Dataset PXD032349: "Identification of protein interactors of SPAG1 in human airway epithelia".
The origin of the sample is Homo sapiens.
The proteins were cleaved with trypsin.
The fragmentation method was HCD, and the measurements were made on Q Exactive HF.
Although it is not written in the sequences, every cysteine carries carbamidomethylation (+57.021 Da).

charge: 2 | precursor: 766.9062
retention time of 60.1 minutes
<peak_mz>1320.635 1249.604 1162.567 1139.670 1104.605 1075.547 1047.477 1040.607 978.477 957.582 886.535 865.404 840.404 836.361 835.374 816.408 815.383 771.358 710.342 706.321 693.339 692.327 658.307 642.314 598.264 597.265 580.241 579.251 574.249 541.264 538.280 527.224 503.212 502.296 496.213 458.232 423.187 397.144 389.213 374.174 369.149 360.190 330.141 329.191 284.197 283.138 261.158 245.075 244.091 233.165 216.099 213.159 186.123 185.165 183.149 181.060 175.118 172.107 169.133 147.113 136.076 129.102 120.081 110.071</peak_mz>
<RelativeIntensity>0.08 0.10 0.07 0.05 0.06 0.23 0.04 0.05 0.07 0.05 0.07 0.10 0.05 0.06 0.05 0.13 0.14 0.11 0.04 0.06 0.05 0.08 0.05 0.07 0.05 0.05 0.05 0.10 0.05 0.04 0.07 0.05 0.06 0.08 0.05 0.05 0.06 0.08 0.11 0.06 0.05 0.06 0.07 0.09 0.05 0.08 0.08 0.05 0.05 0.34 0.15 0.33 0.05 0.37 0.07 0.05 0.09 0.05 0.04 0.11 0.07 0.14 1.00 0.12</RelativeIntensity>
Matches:
* VLASSPIM[+31.9898]EAIGNAK, probability 85%
PTMs: dioxidation on M8; Molecular formula: C65H113N17O23S; Theoretical neutral mass: 1531.7916 Da; Precursor mass error: +4.1 ppm; Intensity explained: 32%; Bond coverage: 9 of 14; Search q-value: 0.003; Observed mass: 1531.798 Da
Interpreted peaks: 147.113 (y(1)), 389.213 (y(4)), 502.296 (y(5)), 865.404 (y(8)), 978.477 (y(9)), 1075.547 (y(10)), 538.280 (y(10)^2), 1162.567 (y(11)), 1249.604 (y(12)), 1320.635 (y(13)), 213.159 (b(2)), 284.197 (b(3)), 129.102 (y(1)-H2O), 185.165 (a(2)), 374.174 (PIM[+31.9898] internal), 503.212 (PIM[+31.9898]E internal), 574.249 (PIM[+31.9898]EA internal)